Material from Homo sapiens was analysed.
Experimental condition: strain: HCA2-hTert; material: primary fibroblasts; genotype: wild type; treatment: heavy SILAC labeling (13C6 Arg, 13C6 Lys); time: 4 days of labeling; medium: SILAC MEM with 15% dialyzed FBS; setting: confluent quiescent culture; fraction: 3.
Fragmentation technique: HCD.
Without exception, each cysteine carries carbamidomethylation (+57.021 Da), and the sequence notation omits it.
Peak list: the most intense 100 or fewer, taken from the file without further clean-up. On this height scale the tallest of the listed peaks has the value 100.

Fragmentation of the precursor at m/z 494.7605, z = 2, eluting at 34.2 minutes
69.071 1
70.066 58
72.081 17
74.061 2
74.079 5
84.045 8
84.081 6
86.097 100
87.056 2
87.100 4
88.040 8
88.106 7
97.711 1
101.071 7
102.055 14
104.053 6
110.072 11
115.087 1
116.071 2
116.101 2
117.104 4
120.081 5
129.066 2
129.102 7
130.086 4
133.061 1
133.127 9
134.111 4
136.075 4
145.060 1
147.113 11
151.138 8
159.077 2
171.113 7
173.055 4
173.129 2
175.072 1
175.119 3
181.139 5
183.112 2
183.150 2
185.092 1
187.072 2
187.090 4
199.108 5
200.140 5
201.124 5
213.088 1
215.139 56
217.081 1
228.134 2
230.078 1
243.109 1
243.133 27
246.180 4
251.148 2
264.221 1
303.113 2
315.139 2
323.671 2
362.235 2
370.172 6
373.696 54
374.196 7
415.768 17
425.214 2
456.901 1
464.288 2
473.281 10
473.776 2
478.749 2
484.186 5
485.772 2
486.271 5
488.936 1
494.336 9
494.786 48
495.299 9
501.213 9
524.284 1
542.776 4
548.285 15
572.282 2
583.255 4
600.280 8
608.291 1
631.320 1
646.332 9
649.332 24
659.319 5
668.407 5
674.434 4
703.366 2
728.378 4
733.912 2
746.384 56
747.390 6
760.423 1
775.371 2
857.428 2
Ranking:
* IEPTGNMVK (99%)
Molecular formula: C42H73N11O14S; Mass error: +0.5 ppm; Explained intensity: 64%; Backbone bonds with an ion: 5 of 8; Neutral mass: 987.506 Da
Marked peaks:
mz,ion
147.113,y1
246.180,y2
548.285,y5
649.332,y6
746.384,y7
373.696,y7²⁺
243.133,b2
129.102,y1-H2O
130.086,y1-NH3
631.320,y6-H2O
728.378,y7-H2O
215.139,a2
159.077,TG internal
171.113,PT-CO internal
199.108,PT internal
303.113,GNM internal
370.172,PTGN internal
501.213,PTGNM internal
600.280,PTGNMV internal
70.066,immonium P
72.081,immonium V
74.061,immonium T
84.045,immonium E-H2O
84.081,immonium K-NH3
86.097,immonium L/I
87.056,immonium N
102.055,immonium E
104.053,immonium M
87.100,immonium L/I isotope
374.196,y7²⁺ isotope
747.390,y7 isotope